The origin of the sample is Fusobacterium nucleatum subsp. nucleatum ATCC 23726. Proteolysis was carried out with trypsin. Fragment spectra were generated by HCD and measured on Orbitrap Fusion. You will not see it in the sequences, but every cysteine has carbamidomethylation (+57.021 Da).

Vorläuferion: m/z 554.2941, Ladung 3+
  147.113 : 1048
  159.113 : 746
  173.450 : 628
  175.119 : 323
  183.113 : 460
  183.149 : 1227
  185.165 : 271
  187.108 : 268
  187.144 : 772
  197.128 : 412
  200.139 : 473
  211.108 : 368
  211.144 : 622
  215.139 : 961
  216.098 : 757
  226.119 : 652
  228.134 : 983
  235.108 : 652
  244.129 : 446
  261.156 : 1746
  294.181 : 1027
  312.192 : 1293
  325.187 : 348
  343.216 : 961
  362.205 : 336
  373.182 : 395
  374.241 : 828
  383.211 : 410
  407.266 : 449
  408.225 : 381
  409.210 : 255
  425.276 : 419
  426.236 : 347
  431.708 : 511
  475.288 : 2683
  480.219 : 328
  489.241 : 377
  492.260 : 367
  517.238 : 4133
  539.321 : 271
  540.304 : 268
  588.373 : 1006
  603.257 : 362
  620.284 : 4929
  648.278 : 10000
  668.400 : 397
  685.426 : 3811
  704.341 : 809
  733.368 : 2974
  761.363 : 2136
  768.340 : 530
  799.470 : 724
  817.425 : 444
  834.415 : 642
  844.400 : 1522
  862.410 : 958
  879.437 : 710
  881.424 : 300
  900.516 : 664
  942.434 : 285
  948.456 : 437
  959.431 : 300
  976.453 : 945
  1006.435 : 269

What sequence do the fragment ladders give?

A precursor at m/z 554.2941 with charge 3+ means a neutral mass of 1659.860 Da.

y series, C-terminal residue first, counted from water plus a proton (19.018):
y1 147.113: +128.095 = K
y2 261.156: +114.043 = N
y3 374.241: +113.085 = L/I
y4 475.288: +101.047 = T
y5 588.373: +113.085 = L/I
y6 685.426: +97.053 = P
y7 799.470: +114.044 = N
y8 900.516: +101.046 = T
The gap from the last y ion to the whole peptide (MH+) is 760.35, which corresponds to a stretch of undetermined residues

b ladder (N-terminus first), start = proton (1.007):
b ion 373.182: +372.175 = perhaps W + W
b ion 517.238: +144.056 = a gap, perhaps G + S
b ion 648.278: +131.040 = M
b ion 761.363: +113.085 = L/I
b ion 862.410: +101.047 = T
b ion 976.453: +114.043 = N

Result: [372.175 Da][144.056 Da]MLTNPLTLNK, incomplete where a mass is shown. Mass does not tell L from I, so L stands for either.

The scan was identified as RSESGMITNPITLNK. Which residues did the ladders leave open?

372.175: RSE, 372.176 by calculation
144.056: SG, 144.053 by calculation
Whole peptide: calculated 1659.861 Da, measured 1659.860.

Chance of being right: 0.99
Peaks accounted for: y(1) (147.113), PI-CO internal (183.149), IT-CO internal (187.144), IT-H2O internal (197.128), LN-CO internal (200.139), PI internal (211.144), IT internal (215.139), TN internal (216.098), LN internal (228.134), y(2)-NH3 (244.129), y(2) (261.156), PIT-H2O internal (294.181), PIT internal (312.192), NPI internal (325.187), y(6)++ (343.216), b(3) (373.182), y(3) (374.241), PITL internal (425.276), ITNP internal (426.236), b(8)++ (431.708), y(4) (475.288), b(9)-NH3++ (480.219), a(5) (489.241), b(5) (517.238), PITLN internal (539.321), y(5) (588.373), a(6) (620.284), b(6) (648.278), y(6)-NH3 (668.400), y(6) (685.426), a(7) (733.368), b(7) (761.363), y(7) (799.470), a(8) (834.415), b(8)-H2O (844.400), b(8) (862.410), y(8) (900.516), a(9) (948.456), b(9)-NH3 (959.431), b(9) (976.453)